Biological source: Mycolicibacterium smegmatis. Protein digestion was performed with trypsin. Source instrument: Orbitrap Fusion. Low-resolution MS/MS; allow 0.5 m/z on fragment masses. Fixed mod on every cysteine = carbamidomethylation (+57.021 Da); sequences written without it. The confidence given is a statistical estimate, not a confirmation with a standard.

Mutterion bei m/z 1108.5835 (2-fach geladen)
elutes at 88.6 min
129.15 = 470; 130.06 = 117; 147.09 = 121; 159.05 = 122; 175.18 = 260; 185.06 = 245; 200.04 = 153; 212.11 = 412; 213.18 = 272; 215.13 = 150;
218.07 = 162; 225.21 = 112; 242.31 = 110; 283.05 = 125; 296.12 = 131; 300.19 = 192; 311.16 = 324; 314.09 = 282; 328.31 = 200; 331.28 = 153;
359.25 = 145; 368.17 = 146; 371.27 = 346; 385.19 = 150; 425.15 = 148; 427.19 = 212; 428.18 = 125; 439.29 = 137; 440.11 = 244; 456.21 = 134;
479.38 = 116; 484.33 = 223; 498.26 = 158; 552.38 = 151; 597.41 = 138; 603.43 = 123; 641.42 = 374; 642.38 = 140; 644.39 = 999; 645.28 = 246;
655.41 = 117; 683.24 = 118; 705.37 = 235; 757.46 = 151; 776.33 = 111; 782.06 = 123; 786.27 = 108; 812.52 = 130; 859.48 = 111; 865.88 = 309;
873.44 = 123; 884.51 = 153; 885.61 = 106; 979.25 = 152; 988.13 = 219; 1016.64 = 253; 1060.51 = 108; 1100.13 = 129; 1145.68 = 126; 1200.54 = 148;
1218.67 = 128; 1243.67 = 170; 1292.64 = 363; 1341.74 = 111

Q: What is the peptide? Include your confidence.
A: {"LKPNVEGWFESATLPSELAK": "99%"}

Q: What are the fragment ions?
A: 129.15 y1-H2O | 147.09 y1 | 159.05 W immonium | 218.07 y2 | 225.21 b2-NH3 | 242.31 b2 | 311.16 a3 | 331.28 y3 | 425.15 a4 | 552.38 b5 | 644.39 y6 | 645.28 y6 M+1 | 757.46 y7 | 988.13 y18²⁺ | 1016.64 y10 | 1145.68 y11 | 1200.54 b10 | 1292.64 y12 | 1341.74 b12-NH3

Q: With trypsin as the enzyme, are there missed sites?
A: No missed sites.

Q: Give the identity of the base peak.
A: The peak at m/z 644.39 is y6: the last 6 residues (PSELAK), charge 1+.

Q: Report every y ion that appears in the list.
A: y1, y2, y3, y6, y7, y10, y11, y12 and y18.

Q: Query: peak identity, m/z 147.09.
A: m/z 147.09, ion y1, the last residue (K), charge 1+.